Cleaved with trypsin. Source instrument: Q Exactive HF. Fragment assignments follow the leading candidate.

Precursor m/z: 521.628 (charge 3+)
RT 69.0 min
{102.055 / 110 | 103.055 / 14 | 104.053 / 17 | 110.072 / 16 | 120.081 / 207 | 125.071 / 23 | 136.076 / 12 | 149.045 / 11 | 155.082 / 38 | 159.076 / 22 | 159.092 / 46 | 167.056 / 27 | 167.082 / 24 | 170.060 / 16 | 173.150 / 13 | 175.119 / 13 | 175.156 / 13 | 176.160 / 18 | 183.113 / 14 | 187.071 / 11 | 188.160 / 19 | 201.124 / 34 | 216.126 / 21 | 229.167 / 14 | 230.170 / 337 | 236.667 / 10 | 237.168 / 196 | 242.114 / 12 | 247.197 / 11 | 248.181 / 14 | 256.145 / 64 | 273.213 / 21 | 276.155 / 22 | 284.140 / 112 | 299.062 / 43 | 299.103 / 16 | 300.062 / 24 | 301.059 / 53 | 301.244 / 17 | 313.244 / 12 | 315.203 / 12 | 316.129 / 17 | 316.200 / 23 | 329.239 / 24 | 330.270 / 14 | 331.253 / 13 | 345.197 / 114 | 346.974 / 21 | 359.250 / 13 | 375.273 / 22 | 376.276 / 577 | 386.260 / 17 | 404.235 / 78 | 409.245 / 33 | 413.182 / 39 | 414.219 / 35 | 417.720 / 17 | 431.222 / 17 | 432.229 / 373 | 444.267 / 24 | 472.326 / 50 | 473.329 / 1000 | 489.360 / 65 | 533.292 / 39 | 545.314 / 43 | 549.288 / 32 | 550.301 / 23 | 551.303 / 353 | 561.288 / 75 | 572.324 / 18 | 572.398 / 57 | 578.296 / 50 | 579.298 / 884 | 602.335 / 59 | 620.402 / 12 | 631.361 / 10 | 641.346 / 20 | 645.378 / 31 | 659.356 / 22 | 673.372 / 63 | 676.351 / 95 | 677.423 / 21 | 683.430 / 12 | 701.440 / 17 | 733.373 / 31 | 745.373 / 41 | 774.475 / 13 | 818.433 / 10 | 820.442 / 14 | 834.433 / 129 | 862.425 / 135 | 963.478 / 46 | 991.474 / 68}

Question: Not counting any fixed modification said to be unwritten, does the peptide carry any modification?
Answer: Yes. Mods: a TMT 6/10/11-plex tag on the N-terminus and a TMT 6/10/11-plex tag on K9.

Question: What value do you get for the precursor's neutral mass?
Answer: Result 1561.862 Da; calc: (m/z − 1.00728) × 3.

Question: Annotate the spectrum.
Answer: [(376.28, "y1"), (473.33, "y2"), (237.17, "y2^2"), (572.40, "y3"), (701.44, "y4"), (444.27, "y5^2"), (345.20, "b1"), (432.23, "b2"), (579.30, "b3"), (676.35, "b4"), (862.43, "b5"), (991.47, "b6"), (359.25, "y1-NH3"), (683.43, "y4-H2O"), (414.22, "b2-H2O"), (561.29, "b3-H2O"), (404.24, "a2"), (551.30, "a3"), (834.43, "a5"), (963.48, "a6"), (256.15, "internal PW-CO"), (284.14, "internal PW"), (316.13, "internal WE"), (413.18, "internal PWE"), (102.06, "immonium E"), (120.08, "immonium F"), (159.09, "immonium W"), (230.17, "whole tag")]

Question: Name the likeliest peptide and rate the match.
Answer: [TMT6plex]-DSFPWEVPK[TMT6plex]
How sure: 99%
Could also be: none found

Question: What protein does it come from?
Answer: S-adenosylmethionine synthase isoform type-2 (Mat2a, Q3THS6), residues 383 to 391.

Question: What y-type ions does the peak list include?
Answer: y1, y2, y3, y4 and y5.

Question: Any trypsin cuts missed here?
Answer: None.

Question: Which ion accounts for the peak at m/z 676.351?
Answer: You are looking at b4 at m/z 676.351, which corresponds to the first 4 residues (DSFP), charge 1+.